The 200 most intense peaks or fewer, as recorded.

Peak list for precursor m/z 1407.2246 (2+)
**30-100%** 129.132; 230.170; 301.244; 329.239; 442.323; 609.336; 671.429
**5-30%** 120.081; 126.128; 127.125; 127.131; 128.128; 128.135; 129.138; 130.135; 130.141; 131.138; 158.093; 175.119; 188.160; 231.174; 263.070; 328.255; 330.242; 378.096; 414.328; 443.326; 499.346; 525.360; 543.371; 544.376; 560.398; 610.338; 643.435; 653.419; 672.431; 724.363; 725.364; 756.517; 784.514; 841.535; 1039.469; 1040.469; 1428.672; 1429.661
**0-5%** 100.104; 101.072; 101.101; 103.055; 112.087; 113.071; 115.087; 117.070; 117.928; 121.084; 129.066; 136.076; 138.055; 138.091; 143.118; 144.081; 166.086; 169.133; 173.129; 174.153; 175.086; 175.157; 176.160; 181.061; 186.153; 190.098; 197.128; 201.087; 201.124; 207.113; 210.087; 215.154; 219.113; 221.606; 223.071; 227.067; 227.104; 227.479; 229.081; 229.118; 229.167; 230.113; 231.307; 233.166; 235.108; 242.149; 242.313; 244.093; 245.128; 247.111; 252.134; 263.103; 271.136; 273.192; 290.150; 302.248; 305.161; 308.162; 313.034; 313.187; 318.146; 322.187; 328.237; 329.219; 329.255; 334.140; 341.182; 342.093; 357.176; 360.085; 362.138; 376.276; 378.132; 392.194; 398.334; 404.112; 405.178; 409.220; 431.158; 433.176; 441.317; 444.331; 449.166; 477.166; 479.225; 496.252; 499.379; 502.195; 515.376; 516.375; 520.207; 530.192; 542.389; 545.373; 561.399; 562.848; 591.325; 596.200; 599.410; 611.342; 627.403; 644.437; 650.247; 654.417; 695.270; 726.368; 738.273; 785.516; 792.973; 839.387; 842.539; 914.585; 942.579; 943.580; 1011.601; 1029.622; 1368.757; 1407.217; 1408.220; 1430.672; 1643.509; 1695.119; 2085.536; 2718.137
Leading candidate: (tmt)-VLTQIGTSIQDFLEAEDDLSSFR
Confidence in the match: 0.99
Lower-ranked matches: none found
Elemental formula: C121[13C]4H198N29[15N]O43
Theoretical neutral mass: 2812.4334 Da
Precursor mass error: +0.5 ppm
Cleavages seen: 17 of 22
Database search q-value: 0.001
Neutral mass: 2812.435 Da
Residues whose order the peaks leave open: I9-D11, F12-E14, A15-E16
Marked peaks: immonium Q = 101.07, immonium R-NH3 = 112.09, immonium F = 120.08, immonium F 13C = 121.08, tag reporter = 126.13, tag reporter = 127.13, tag reporter = 127.13, tag reporter = 128.13, tag reporter = 128.14, tag reporter = 129.13, tag reporter = 129.14, tag reporter = 130.14, tag reporter = 130.14, tag reporter = 131.14, y(1)-NH3 = 158.09, int(SI-CO) = 173.13, y(1) = 175.12, int(EA) = 201.09, int(SI) = 201.12, int(SF-CO) = 207.11, int(DL) = 229.12, int(TQ) = 230.11, intact tag = 230.17, intact tag 13C = 231.17, int(SF) = 235.11, int(QI) = 242.15, int(QD) = 244.09, int(DF) = 263.10, a(1) = 301.24, a(1) 13C = 302.25, y(2)-NH3 = 305.16, y(2) = 322.19, b(1) = 329.24, b(1) 13C = 330.24, int(IQD) = 357.18, y(3)-NH3 = 392.19, y(3) = 409.22, a(2) = 414.33, b(2) = 442.32, b(2) 13C = 443.33, b(2) 13C2 = 444.33, y(4)-NH3 = 479.23, y(4) = 496.25, a(3) = 515.38, a(3) 13C = 516.38, b(3)-H2O = 525.36, b(3) = 543.37, b(3) 13C = 544.38, y(5)-H2O = 591.33, y(5) = 609.34, y(5) 13C = 610.34, y(5) 13C2 = 611.34, a(4) = 643.44, a(4) 13C = 644.44, b(4)-H2O = 653.42, b(4)-H2O 13C = 654.42, b(4) = 671.43, b(4) 13C = 672.43, y(6) = 724.36, y(6) 13C = 725.36, y(6) 13C2 = 726.37, a(5) = 756.52, b(5) = 784.51, b(5) 13C = 785.52, y(7) = 839.39, b(6) = 841.54, b(6) 13C = 842.54, a(7) = 914.59, b(7) = 942.58, b(7) 13C = 943.58, b(8)-H2O = 1011.60, b(8) = 1029.62, y(9) = 1039.47, y(9) 13C = 1040.47, b(11)-NH3 = 1368.76, precursor^2 = 1407.22, y(12) = 1428.67

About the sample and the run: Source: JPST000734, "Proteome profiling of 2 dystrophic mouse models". The sample originates from Mus musculus. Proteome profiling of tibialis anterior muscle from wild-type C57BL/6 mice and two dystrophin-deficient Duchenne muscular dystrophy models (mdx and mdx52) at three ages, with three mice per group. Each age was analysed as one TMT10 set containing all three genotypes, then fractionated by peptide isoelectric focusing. Sample details: strain: C57BL/6 background; material: tibialis anterior muscle; health: mixed: healthy and Duchenne muscular dystrophy models; multiplexed genotypes: wild type, mdx, mdx52 (3 mice each); fraction: IEF fraction 06. The digesting enzyme was trypsin. Fragmentation: HCD; instrument: Q Exactive.